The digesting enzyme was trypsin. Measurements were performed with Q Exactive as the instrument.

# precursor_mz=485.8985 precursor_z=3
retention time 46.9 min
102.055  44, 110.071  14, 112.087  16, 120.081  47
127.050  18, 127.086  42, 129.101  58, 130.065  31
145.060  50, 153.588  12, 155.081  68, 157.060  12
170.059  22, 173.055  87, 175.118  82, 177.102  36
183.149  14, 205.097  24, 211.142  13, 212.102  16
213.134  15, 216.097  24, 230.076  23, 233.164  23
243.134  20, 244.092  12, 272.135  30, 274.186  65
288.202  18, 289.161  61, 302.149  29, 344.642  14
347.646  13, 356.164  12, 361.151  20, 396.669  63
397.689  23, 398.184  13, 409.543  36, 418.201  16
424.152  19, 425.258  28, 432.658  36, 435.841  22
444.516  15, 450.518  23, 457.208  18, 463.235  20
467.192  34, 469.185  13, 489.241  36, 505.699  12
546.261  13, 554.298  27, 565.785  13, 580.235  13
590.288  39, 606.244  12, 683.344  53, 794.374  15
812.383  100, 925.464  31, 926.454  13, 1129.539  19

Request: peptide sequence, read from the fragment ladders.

The precursor's neutral mass is 1454.674 Da, given m/z 485.8985 and charge 3+.

Take water plus a proton (19.018) as the start and read the y series from the C-terminus:
y1 175.118: +156.100 = R
y2 288.202: +113.084 = L/I
y3 425.258: +137.056 = H
y4 554.298: +129.040 = E
y5 683.344: +129.046 = E
y6 812.383: +129.039 = E
y7 925.464: +113.081 = L/I
y9 1129.539: +204.075 = possibly C + T, or F + G, or G + M(+15.99)
Going from the last y ion to the whole peptide (MH+): 326.14 = maybe Y + Y

For the b series, read from the N-terminus and start from a proton (1.007):
b2 173.055: +172.048 = possibly D + G
b3 230.076: +57.021 = G

b 230.076 plus y 1129.539 differs from the neutral mass plus two protons by 97.07 = P

Partial sequence: [172.048 Da]GP[204.075 Da]LEEEHLR. Read L as L or I.

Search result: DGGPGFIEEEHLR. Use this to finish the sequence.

Gap 172.048 -> DG (172.048)
Gap 204.075 -> GF (204.090)
The whole peptide comes to 1454.679 Da, against 1454.674 measured.

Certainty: 0.99
Explained peaks:
102.055  imm E
110.071  imm H
112.087  imm R-NH3
120.081  imm F
145.060  a2
173.055  b2
175.118  y1
212.102  internal GGP
213.134  y3 2+
230.076  b3
288.202  y2
302.149  internal PGF
397.689  y6-H2O 2+
398.184  y6-NH3 2+
409.543  y10 3+
425.258  y3
463.235  y7 2+
554.298  y4
683.344  y5
794.374  y6-H2O
812.383  y6
925.464  y7
1129.539  y9